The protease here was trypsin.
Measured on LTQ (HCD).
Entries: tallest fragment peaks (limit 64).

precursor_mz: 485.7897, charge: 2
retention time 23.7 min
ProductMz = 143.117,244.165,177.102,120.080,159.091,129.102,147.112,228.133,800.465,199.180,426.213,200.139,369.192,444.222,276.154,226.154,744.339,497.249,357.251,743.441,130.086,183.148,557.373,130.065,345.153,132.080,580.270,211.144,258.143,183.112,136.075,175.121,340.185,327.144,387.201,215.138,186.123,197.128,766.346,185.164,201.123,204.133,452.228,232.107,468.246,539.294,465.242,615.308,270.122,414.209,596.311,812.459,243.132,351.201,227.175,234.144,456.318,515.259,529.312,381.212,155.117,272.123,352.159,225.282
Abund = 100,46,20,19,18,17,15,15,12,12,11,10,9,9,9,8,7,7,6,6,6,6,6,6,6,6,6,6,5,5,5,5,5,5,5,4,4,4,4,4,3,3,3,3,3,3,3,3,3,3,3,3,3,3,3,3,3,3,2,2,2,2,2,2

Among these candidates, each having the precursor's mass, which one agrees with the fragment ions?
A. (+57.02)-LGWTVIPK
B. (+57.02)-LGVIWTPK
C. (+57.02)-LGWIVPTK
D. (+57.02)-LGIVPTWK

(+57.02)-LGWTVIPK, candidate A.

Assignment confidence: probable, 90%
Ion assignments: y1 at 147.11, y2 at 244.17, y3 at 357.25, y4 at 456.32, y6 at 743.44, y7 at 800.47, b2 at 228.13, b3 at 414.21, b4 at 515.26, y1-H2O at 129.10, y1-NH3 at 130.09, y2-H2O at 226.15, b4-H2O at 497.25, b5-H2O at 596.31, a1 at 143.12, a2 at 200.14, int TV-H2O at 183.11, int IP-CO at 183.15, int TV at 201.12, int IP at 211.14, int GWT-H2O at 327.14, int GWT at 345.15, int WTV-H2O at 369.19, int WTV at 387.20, int GWTV at 444.22, W immonium at 159.09